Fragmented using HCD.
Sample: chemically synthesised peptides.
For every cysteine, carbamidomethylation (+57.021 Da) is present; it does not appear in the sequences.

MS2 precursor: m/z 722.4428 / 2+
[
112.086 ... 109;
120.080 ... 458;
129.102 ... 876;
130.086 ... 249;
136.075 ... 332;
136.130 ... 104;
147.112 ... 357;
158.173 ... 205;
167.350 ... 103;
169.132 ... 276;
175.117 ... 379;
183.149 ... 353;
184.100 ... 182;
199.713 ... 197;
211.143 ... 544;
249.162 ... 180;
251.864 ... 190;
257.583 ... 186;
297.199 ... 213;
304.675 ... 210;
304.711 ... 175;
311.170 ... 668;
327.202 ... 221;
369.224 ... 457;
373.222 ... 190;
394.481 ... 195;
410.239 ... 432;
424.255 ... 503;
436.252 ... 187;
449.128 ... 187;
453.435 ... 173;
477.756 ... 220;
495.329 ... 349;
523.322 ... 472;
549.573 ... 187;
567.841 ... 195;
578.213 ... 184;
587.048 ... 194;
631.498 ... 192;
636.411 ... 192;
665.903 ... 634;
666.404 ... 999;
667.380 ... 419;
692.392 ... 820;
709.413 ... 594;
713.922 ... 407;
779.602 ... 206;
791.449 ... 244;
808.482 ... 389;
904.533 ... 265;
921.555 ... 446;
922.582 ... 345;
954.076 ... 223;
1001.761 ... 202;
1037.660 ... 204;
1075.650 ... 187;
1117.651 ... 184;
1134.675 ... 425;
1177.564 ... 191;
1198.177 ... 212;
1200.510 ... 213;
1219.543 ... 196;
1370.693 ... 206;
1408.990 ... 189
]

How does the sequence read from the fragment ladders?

A precursor at m/z 722.4428 with charge 2+ means a neutral mass of 1442.871 Da.

Beginning at water plus a proton (19.018), read the y ions from the C-terminus:
y1 175.117: +156.099 = R
y3 369.224: +194.107 = perhaps P + P
y(n) 709.413: +340.189 = a stretch of undetermined residues
y(n) 808.482: +99.069 = V
y(n) 921.555: +113.073 = L/I
y(n) 1134.675: +213.120 = a mass that would fit G + R, or N + V
MH+ - last y ion: 309.20 = a stretch of undetermined residues

b series, read from the N-terminus, starting from a proton (1.007):
b2 211.143: +210.136 = a mass that would fit L/I + P
b4 424.255: +213.112 = a mass that would fit G + R, or N + V
b5 523.322: +99.067 = V
b6 636.411: +113.089 = L/I
b(n) 1075.650: +439.239 = a stretch of undetermined residues
From the final b ion to the whole peptide (MH+ minus water): 350.22 = a stretch of undetermined residues

b 211.143 plus y 1134.675 differs from the neutral mass plus two protons by 99.07 = V
b 424.255 plus y 1134.675 differs from the neutral mass plus two protons by 114.04 = N

These singly charged ions give only part of the sequence: [gap 210.136]VNVLV[gap 340.189][gap 194.107]R. Leu and Ile weigh the same, so both are written L.

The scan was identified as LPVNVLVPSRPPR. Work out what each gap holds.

210.136 Da is LP, whose residues add up to 210.137.
340.189 Da is PSR, whose residues add up to 340.186.
194.107 Da is PP, whose residues add up to 194.106.
Whole peptide: calculated 1442.872 Da, measured 1442.871.

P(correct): 99%
Fragment matches:
175.117,y1
369.224,y3
709.413,y6
808.482,y7
921.555,y8
1134.675,y10
567.841,y10++
665.903,y12++
211.143,b2
424.255,b4
523.322,b5
636.411,b6
1075.650,b10
692.392,y6-NH3
791.449,y7-NH3
904.533,y8-NH3
1117.651,y10-NH3
183.149,a2
495.329,a5
713.922,precursor-NH3++
311.170,int PVN
327.202,int NVL
410.239,int PVNV
112.086,imm R-NH3
666.404,y12++ isotope